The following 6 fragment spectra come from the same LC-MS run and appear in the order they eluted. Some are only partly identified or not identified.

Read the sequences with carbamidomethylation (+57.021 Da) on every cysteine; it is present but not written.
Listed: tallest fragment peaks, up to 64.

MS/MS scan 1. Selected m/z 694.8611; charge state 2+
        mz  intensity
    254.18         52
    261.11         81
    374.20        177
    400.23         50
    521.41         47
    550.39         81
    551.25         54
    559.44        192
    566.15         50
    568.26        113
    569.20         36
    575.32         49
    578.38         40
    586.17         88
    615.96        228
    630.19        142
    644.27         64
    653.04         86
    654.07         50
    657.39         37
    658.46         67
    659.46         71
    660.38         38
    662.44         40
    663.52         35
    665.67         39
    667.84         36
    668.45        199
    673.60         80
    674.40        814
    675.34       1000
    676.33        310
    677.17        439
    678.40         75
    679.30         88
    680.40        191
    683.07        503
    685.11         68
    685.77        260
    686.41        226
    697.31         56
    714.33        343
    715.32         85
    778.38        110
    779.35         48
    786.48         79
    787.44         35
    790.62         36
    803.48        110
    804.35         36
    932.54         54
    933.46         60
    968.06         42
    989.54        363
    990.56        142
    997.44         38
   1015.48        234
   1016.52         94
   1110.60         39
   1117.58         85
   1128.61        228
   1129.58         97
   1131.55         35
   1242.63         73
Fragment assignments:
* 254.18 = b3-H2O+
* 261.11 = y2+
* 374.20 = y3+
* 400.23 = b4+
* 521.41 = y4+
* 550.39 = y10-H2O++
* 559.44 = y10++
* 568.26 = b6-H2O+
* 578.38 = y5+
* 586.17 = b6+
* 615.96 = y11++
* 675.34 = y6+
* 676.33 = y6+ iso1
* 685.77 = p-H2O++
* 697.31 = b7-NH3+
* 714.33 = b7+
* 715.32 = b7+ iso1
* 786.48 = y7-NH3+
* 787.44 = y7-NH3+ iso1
* 803.48 = y7+
* 804.35 = y7+ iso1
* 932.54 = y8+
* 989.54 = y9+
* 990.56 = y9+ iso1
* 997.44 = b10-H2O+
* 1015.48 = b10+
* 1016.52 = b10+ iso1
* 1110.60 = b11-H2O+
* 1117.58 = y10+
* 1128.61 = b11+
* 1129.58 = b11+ iso1
* 1242.63 = b12+
ID: GTIQGEQPGFINK (99%)
Calculated mass: 1387.7096 Da | Termini: one end was not made by the enzyme

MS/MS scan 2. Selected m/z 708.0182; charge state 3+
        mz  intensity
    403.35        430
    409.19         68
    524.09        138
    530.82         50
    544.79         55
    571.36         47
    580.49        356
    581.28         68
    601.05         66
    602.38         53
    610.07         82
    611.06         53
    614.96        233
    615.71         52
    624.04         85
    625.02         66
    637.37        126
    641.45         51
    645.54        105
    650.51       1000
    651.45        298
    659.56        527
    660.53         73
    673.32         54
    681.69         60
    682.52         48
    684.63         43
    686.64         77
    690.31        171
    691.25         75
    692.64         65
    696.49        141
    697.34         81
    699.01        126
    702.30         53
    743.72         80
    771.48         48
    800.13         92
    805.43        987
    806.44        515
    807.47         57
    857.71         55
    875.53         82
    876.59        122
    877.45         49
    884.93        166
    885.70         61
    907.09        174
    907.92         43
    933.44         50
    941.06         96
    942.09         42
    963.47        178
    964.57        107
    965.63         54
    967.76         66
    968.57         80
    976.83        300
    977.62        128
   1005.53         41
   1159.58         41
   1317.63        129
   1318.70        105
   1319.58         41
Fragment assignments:
* 403.35 = y7++
* 409.19 = y3+
* 544.79 = b11++
* 580.49 = b12++
* 614.96 = b13-H2O++
* 624.04 = b13++
* 637.37 = y5+
* 650.51 = b14-H2O++
* 659.56 = b14++
* 690.31 = y6-H2O+
* 691.25 = y6-H2O+ iso1
* 699.01 = b15-H2O++
* 800.13 = b17++
* 805.43 = y7+
* 806.44 = y7+ iso1
* 875.53 = y17-H2O++
* 876.59 = y8+
* 877.45 = y8+ iso1
* 941.06 = y18++
* 963.47 = y9+
* 964.57 = y9+ iso1
* 976.83 = y19++
* 1159.58 = b12+
* 1317.63 = b14+
* 1318.70 = b14+ iso1
ID: AVAIGTAHGM(ox)YASAPALDFSR (90%)
Calculated mass: 2121.0313 Da | Termini: one end was not made by the enzyme

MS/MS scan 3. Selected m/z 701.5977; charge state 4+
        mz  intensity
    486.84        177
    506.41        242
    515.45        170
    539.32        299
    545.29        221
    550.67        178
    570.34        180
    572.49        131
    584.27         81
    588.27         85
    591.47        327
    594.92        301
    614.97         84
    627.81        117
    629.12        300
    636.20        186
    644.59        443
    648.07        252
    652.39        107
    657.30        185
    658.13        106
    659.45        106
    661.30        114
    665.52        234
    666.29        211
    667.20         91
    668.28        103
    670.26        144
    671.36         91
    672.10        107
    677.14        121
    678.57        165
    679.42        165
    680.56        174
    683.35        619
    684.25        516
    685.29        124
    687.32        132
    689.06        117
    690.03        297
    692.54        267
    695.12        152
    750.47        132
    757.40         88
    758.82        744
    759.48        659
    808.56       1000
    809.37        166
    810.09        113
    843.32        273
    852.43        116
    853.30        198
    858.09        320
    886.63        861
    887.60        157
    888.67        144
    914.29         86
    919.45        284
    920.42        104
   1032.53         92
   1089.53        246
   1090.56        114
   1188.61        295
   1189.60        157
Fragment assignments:
* 591.47 = y18+++
* 594.92 = b11++
* 614.97 = y13++
* 636.20 = y6+
* 661.30 = b6+
* 758.82 = y15++
* 808.56 = y16++
* 852.43 = b15++
* 858.09 = y17++
* 886.63 = y18++
* 919.45 = b8+
* 920.42 = b8+ iso1
* 1032.53 = b9+
* 1089.53 = b10+
* 1090.56 = b10+ iso1
* 1188.61 = b11+
* 1189.60 = b11+ iso1
ID: YLVDGLEEIGVVCQQAGGHAAFVDAGK (99%)
Calculated mass: 2802.3647 Da | Termini: one end was not made by the enzyme

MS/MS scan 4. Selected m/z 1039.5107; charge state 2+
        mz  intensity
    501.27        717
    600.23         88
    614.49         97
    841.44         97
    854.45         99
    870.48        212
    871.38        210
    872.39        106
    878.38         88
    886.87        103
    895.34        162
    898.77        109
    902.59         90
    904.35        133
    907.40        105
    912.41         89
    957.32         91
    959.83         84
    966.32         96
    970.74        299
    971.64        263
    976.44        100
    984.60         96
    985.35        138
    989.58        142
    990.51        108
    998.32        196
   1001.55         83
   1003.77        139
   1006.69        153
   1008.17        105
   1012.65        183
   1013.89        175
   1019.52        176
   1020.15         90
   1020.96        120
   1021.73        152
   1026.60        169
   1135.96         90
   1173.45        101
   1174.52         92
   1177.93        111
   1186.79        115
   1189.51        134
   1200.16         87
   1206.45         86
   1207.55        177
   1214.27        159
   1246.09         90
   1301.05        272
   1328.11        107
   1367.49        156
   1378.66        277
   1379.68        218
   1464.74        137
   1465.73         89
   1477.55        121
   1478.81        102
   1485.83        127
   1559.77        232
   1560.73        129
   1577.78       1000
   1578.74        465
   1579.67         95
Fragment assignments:
* 501.27 = y5+ or b5+
* 600.23 = b6+
* 614.49 = y6+
* 841.44 = y8+
* 1379.68 = y12+
* 1464.74 = b13+
* 1465.73 = b13+ iso1
* 1478.81 = y13+
* 1559.77 = b14-H2O+ or y14-H2O+
* 1577.78 = y14+
* 1578.74 = y14+ iso1
ID: GSQIDVVEM(ox)FDQVIPAADK (30%); or other (70%)

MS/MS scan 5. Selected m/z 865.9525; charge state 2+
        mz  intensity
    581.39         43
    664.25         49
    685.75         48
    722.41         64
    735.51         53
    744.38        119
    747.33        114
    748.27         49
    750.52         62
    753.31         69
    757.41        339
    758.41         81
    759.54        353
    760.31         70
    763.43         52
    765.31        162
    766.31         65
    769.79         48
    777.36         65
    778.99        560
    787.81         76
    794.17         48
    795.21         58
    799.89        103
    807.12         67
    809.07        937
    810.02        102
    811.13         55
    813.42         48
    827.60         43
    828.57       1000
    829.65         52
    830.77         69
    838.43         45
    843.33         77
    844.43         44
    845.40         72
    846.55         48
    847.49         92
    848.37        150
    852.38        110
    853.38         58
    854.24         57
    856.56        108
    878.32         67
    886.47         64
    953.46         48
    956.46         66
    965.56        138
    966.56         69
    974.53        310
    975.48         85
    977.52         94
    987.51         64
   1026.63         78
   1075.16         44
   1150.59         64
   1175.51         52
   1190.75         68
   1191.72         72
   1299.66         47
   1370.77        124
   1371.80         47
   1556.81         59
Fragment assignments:
* 581.39 = b6+
* 744.38 = b7+
* 757.41 = y7+
* 758.41 = y7+ iso1
* 827.60 = b8-H2O+
* 845.40 = b8+
* 846.55 = b8+ iso1
* 886.47 = y8+
* 956.46 = b9-H2O+
* 974.53 = b9+
* 975.48 = b9+ iso1
* 987.51 = y9+
* 1150.59 = y10+
* 1299.66 = b12+
* 1370.77 = b13+
* 1371.80 = b13+ iso1
* 1556.81 = b14+
ID: VIPSIAYTEPEVAWVG (90%)
Calculated mass: 1729.8927 Da | Termini: one end was not made by the enzyme

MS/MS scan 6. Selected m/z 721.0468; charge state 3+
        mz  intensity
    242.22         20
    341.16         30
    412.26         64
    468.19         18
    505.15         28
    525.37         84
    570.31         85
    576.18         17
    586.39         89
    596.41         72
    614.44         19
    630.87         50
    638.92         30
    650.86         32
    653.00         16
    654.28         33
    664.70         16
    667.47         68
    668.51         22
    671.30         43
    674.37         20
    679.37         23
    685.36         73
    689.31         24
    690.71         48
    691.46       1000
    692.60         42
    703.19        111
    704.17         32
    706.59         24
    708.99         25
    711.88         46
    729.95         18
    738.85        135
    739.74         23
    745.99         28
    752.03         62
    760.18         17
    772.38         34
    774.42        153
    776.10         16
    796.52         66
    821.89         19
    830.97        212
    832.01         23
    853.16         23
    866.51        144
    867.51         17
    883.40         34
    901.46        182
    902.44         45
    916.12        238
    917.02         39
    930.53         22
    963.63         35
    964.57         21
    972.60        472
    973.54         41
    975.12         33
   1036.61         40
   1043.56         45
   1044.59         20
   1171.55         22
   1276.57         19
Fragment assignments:
* 412.26 = y4-H2O+
* 570.31 = b5+
* 596.41 = y6-H2O+
* 614.44 = y6+
* 630.87 = y12++
* 638.92 = b11++
* 667.47 = y7-H2O+
* 668.51 = y7-H2O+ iso1
* 671.30 = b6+
* 685.36 = y7+
* 691.46 = b19+++
* 703.19 = b12++
* 738.85 = b13++
* 745.99 = y14++
* 772.38 = b7+
* 774.42 = b14++
* 796.52 = y15++
* 830.97 = b15++
* 853.16 = y16++
* 866.51 = b16++
* 883.40 = b8-H2O+
* 901.46 = b8+
* 902.44 = b8+ iso1
* 916.12 = b17++
* 963.63 = b18-H2O++
* 972.60 = b18++
* 975.12 = y18++
* 1036.61 = b19++
* 1276.57 = b11+
ID: LVDEITTEPDYEAALAVLKA (90%)
Calculated mass: 2160.1202 Da | Termini: one end was not made by the enzyme

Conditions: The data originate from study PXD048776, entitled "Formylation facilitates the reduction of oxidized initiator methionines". Sample source (organism): Escherichia coli. The sample: method: C18 nanoLC, Orbitrap Fusion Lumos, positive mode, DDA CID. Peptides were generated by digestion with trypsin. The method of fragmentation was CID. Fragment masses are of low resolution, good to about 0.5 m/z.